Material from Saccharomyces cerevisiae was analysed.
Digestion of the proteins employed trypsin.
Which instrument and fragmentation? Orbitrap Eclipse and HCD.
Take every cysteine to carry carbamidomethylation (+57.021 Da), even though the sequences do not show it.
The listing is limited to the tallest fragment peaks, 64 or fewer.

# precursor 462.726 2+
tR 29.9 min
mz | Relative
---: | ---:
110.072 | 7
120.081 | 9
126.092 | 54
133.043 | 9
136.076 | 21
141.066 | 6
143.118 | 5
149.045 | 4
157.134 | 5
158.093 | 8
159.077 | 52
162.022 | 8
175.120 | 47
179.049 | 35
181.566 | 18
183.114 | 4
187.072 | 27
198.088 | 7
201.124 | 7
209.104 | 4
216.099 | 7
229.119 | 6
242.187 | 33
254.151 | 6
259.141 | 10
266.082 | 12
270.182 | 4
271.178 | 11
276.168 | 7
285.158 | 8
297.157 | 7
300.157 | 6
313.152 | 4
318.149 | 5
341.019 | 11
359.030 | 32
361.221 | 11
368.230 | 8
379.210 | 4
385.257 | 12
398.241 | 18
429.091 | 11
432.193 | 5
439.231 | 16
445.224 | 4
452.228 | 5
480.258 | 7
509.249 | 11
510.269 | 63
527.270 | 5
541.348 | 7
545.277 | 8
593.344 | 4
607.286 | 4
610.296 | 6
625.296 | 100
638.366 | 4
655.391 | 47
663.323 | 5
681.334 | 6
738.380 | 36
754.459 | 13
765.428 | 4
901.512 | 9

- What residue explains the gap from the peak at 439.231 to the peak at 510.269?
  Peak-to-peak difference 71.038; matches alanine (A), residue mass 71.037.

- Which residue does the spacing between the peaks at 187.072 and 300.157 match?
  The gap is 113.085, which matches leucine or isoleucine (L/I), residue mass 113.084.

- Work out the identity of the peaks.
  136.08: imm. Y, 158.09: y1-NH3, 159.08: a2, 175.12: y1, 187.07: b2, 201.12: int(LD-CO), 229.12: int(LD), 259.14: y2-NH3, 276.17: y2, 300.16: b3, 313.15: y5++, 439.23: y3, 510.27: y4, 607.29: y5-H2O, 625.30: y5, 738.38: y6

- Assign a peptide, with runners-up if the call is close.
  DALDAYTR
Chance of being right: 99%
Close rivals: none found

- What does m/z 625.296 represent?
  m/z 625.296 is due to y5, that is, the last 5 residues (DAYTR), charge 1+.